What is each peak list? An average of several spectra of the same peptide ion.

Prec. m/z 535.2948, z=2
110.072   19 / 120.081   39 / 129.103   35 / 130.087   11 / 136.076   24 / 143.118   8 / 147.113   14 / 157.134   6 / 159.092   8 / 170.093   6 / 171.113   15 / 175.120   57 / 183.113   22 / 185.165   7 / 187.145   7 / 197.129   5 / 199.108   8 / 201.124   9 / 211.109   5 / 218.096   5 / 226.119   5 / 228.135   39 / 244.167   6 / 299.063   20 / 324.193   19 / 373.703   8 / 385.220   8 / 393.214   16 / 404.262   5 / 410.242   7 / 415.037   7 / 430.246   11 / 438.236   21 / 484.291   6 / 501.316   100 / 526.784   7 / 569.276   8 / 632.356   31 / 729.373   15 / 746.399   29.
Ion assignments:
mz,ion
175.12,y1 +R
404.26,y3 +TK
501.32,y4 +P
632.36,y5 +M
746.40,y6 +N
373.70,y6 2+
430.25,y7 2+ +L
211.11,b2 +Q[Gln->pyro-Glu]V
324.19,b3 +L
438.24,b4 +N
569.28,b5 +M
484.29,y4-NH3
729.37,y6-NH3
183.11,a2
410.24,a4
526.78,precursor-NH3 2+
171.11,PT-CO internal
199.11,PT internal
228.14,LN internal
Best hit: Q[Gln->pyro-Glu]VLNMPTKR
Probability: 0.99
Modifications: cyclisation to pyroglutamate on Q1
Molecular formula: C46H80N14O13S
Matched intensity: 61%
Bonds covered: 6 of 8
Protein match: 3-octaprenyl-4-hydroxybenzoate carboxy-lyase (ubiD, P0AAB4)
Position in protein: 116-124
Order not shown by the fragments: Q1-V2, T7-K8

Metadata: Species of origin: Escherichia coli. The experiment used HCD for fragmentation.